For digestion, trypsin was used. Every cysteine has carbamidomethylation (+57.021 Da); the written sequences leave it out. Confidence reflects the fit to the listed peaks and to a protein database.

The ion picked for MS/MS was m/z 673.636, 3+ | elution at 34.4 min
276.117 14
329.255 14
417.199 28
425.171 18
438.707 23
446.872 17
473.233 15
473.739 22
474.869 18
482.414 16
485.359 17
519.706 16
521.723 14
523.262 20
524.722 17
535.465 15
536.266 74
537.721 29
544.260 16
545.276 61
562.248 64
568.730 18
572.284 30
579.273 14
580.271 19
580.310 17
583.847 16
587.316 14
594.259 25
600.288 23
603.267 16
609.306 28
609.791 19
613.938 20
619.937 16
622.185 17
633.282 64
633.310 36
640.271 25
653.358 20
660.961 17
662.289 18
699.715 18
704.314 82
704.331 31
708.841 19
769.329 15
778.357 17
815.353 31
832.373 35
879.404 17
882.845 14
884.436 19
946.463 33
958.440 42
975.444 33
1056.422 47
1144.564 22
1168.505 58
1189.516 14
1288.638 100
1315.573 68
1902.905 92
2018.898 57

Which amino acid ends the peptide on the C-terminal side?
That is lysine (K).

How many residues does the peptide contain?
The peptide has 17 residues.

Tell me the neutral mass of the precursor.
Computed: 2017.886 Da. Method: (m/z − 1.00728) × 3.

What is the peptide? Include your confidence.
FS(ph)REEFPTLQAAGDQDK
Match probability: 98%

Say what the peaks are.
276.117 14 ?
329.255 14 ?
417.199 28 ?
425.171 18 ?
438.707 23 ?
446.872 17 ?
473.233 15 y9++
473.739 22 ?
474.869 18 ?
482.414 16 ?
485.359 17 ?
519.706 16 ?
521.723 14 ?
523.262 20 ?
524.722 17 ?
535.465 15 ?
536.266 74 ?
537.721 29 b8++
544.260 16 ?
545.276 61 b9-H3PO4++
562.248 64 y5
568.730 18 ?
572.284 30 y11++
579.273 14 ?
580.271 19 ?
580.310 17 ?
583.847 16 ?
587.316 14 ?
594.259 25 b9++
600.288 23 ?
603.267 16 ?
609.306 28 b10-H3PO4++
609.791 19 ?
613.938 20 ?
619.937 16 ?
622.185 17 ?
633.282 64 y6
633.310 36 ?
640.271 25 ?
653.358 20 ?
660.961 17 ?
662.289 18 ?
699.715 18 ?
704.314 82 y7
704.331 31 ?
708.841 19 b13-H3PO4++
769.329 15 ?
778.357 17 b6-H3PO4
815.353 31 b14++
832.373 35 y8
879.404 17 ?
882.845 14 ?
884.436 19 ?
946.463 33 ?
958.440 42 ?
975.444 33 ?
1056.422 47 b8-H2O
1144.564 22 ?
1168.505 58 ?
1189.516 14 ?
1288.638 100 b11-H3PO4
1315.573 68 b10
1902.905 92 ?
2018.898 57 ?

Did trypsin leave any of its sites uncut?
1, namely after R3.

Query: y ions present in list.
y5, y6, y7, y8, y9 and y11.

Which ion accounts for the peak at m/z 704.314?
The peak at m/z 704.314 is the ion y7, which here means the last 7 residues (AAGDQDK), charge 1+.